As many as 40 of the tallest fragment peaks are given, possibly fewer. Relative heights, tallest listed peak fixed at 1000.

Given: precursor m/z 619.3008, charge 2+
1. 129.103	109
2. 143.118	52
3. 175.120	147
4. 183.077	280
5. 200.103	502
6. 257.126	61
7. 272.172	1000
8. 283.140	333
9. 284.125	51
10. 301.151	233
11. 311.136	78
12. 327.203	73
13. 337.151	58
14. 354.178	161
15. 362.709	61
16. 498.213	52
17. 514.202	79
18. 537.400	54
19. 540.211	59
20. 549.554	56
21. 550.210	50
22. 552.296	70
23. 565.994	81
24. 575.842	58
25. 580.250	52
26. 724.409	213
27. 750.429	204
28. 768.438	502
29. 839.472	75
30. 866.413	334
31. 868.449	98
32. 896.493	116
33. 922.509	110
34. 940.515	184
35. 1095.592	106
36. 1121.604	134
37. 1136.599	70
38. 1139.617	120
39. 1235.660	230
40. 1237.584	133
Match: TAQARDEQYR (90%)
Formula: C50H80N18O19
Theoretical neutral mass: 1236.5847 Da
Source protein: cGMP-dependent protein kinase 2 (PRKG2, Q13237)
Residues: 269-278
Protein's organism: Homo sapiens
Identified fragments: 175.120: y1 | 283.140: b3-18 | 284.125: b3-17 | 301.151: b3 | 354.178: b4-18 | 866.413: y6 | 1237.584: prec

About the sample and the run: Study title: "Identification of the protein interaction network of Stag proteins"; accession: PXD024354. The sample comes from Homo sapiens. Conditions of this sample: strain: HCT116 RAD21-mAID-mClover OsTIR1; material: chromatin-bound protein immunoprecipitate. Digestion was done with trypsin. The spectra were recorded on Q Exactive. Note that fragments of known charge are reported as if singly charged.